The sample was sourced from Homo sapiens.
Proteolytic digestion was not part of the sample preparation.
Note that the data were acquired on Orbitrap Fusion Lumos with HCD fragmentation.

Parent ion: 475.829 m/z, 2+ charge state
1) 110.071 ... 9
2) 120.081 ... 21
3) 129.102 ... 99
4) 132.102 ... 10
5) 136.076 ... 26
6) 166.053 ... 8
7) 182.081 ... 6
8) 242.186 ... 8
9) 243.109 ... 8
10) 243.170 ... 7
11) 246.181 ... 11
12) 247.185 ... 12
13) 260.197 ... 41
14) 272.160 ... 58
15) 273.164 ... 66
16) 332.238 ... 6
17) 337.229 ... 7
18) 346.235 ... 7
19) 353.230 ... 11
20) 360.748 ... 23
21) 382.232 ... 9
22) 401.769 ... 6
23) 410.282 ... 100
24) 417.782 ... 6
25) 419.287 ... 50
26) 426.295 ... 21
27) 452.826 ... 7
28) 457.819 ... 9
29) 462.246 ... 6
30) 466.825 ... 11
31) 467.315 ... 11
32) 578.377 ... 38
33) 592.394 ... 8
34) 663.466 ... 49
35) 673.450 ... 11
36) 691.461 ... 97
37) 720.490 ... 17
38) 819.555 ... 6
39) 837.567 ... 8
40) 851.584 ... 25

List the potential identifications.
VPRPKIKL
Assignment confidence: confident

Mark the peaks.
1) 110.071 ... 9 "?"
2) 120.081 ... 21 "?"
3) 129.102 ... 99 "?"
4) 132.102 ... 10 "y1"
5) 136.076 ... 26 "?"
6) 166.053 ... 8 "?"
7) 182.081 ... 6 "?"
8) 242.186 ... 8 "y2-H2O"
9) 243.109 ... 8 "?"
10) 243.170 ... 7 "y2-NH3"
11) 246.181 ... 11 "?"
12) 247.185 ... 12 "?"
13) 260.197 ... 41 "y2"
14) 272.160 ... 58 "?"
15) 273.164 ... 66 "?"
16) 332.238 ... 6 "?"
17) 337.229 ... 7 "b6-H2O(2+)"
18) 346.235 ... 7 "b6(2+)"
19) 353.230 ... 11 "b3"
20) 360.748 ... 23 "?"
21) 382.232 ... 9 "?"
22) 401.769 ... 6 "b7-NH3(2+)"
23) 410.282 ... 100 "b7(2+)"
24) 417.782 ... 6 "y7-NH3(2+)"
25) 419.287 ... 50 "?"
26) 426.295 ... 21 "y7(2+)"
27) 452.826 ... 7 "?"
28) 457.819 ... 9 "?"
29) 462.246 ... 6 "?"
30) 466.825 ... 11 "precursor-H2O(2+)"
31) 467.315 ... 11 "precursor-NH3(2+)"
32) 578.377 ... 38 "b5"
33) 592.394 ... 8 "int(PRPKI)"
34) 663.466 ... 49 "a6"
35) 673.450 ... 11 "b6-H2O"
36) 691.461 ... 97 "b6"
37) 720.490 ... 17 "int(PRPKIK)"
38) 819.555 ... 6 "b7"
39) 837.567 ... 8 "?"
40) 851.584 ... 25 "y7"

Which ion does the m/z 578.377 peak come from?
Peak at m/z 578.377, assigned b5: the first 5 residues (VPRPK), charge 1+.

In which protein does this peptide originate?
RANBP2-like and GRIP domain-containing protein 1 (RGPD1, P0DJD0), residues 318 to 325; number of other genes with the same peptide: 6.

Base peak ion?
m/z 410.282 = b7(2+); the first 7 residues (VPRPKIK), charge 2+.

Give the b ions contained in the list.
b3, b5, b6 and b7.